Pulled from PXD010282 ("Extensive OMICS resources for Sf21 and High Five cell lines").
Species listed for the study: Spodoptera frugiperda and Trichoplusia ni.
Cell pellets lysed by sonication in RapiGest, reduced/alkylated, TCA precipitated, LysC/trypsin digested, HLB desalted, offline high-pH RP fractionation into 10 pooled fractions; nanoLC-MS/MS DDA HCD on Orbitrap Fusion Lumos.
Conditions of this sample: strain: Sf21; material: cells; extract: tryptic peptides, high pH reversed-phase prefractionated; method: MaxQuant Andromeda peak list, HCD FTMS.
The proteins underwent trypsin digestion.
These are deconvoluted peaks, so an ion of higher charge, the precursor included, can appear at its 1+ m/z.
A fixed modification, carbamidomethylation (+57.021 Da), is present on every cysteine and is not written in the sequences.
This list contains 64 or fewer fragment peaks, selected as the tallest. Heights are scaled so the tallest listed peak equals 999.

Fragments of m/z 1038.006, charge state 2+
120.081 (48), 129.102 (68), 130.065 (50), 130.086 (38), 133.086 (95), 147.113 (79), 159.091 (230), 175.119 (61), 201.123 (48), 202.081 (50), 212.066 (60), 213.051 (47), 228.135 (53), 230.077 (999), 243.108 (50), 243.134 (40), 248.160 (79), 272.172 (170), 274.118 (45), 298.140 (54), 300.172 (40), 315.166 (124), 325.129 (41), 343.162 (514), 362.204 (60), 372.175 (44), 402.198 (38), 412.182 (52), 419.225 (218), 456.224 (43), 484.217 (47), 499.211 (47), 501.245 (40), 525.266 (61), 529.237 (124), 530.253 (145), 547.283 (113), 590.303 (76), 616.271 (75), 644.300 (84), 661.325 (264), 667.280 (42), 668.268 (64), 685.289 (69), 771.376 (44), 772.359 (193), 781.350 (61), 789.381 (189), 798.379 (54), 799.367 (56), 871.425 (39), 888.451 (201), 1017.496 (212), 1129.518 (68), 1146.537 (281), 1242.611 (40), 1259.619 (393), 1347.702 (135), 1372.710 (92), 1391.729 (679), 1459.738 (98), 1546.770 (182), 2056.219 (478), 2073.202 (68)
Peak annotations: 147.113 = y1+, 248.160 = y2+, 362.204 = y3+, 419.225 = y4+, 547.283 = y5+, 661.325 = y6+, 789.381 = y7+, 888.451 = y8+, 1017.496 = y9+, 1146.537 = y10+, 1259.619 = y11+, 1372.710 = y12+, 1459.738 = y13+, 1546.770 = y14+, 230.077 = b2+, 343.162 = b3+, 529.237 = b4+, 616.271 = b5+, 129.102 = y1-H2O+, 130.086 = y1-NH3+, 402.198 = y4-NH3+, 530.253 = y5-NH3+, 644.300 = y6-NH3+, 771.376 = y7-H2O+, 772.359 = y7-NH3+, 871.425 = y8-NH3+, 1129.518 = y10-NH3+, 212.066 = b2-H2O+, 213.051 = b2-NH3+, 685.289 = b6-H2O+, 798.379 = b7-H2O+, 799.367 = b7-NH3+, 202.081 = a2+, 315.166 = a3+, 501.245 = a4+, 201.123 = internal SI, 228.135 = internal NL, 243.108 = internal QN, 243.134 = internal LE, 274.118 = internal WS, 300.172 = internal LW, 372.175 = internal LEE, 159.091 = W immonium
Leading candidate: DNLWSSILEEVQNQGNTK [near certain, 99%]
Modifications: none
Molecular formula: C88H139N25O33
Bond coverage: 16 of 17
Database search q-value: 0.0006